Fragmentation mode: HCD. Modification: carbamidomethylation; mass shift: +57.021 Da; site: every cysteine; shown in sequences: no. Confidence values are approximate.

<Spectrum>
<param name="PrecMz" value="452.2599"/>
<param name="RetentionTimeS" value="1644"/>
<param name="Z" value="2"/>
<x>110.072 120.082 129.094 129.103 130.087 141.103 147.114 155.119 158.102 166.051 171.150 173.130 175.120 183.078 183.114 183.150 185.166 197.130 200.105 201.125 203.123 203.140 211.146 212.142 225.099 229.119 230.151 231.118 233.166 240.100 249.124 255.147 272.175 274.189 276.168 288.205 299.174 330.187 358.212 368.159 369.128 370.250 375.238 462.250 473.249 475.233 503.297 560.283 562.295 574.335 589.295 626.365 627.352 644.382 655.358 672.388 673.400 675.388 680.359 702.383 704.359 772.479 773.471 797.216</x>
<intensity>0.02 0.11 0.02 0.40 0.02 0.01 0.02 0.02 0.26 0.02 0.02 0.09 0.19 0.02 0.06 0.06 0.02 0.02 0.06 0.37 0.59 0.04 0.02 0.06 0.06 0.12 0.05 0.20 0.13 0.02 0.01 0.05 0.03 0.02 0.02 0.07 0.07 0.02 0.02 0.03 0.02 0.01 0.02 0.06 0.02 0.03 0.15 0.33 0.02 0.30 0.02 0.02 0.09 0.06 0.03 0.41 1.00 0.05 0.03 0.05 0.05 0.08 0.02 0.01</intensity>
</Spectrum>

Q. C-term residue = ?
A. R, that is, arginine.

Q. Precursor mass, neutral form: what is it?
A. Neutral mass: 902.505 Da; formula: (m/z − 1.00728) × 2.

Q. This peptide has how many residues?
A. Length: 8 residues.

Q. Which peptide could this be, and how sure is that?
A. MVVAQVTR
Reliability: 99%

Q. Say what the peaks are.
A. [(173.130, "VT-CO internal"), (175.120, "y1+"), (183.114, "VT-H2O internal"), (200.105, "AQ internal"), (201.125, "VT internal"), (203.123, "a2+"), (231.118, "b2+"), (276.168, "y2+"), (299.174, "VAQ internal"), (330.187, "b3+"), (358.212, "y3-NH3+"), (375.238, "y3+"), (503.297, "y4+"), (574.335, "y5+"), (673.400, "y6+"), (772.479, "y7+")]

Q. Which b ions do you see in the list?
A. b2 and b3.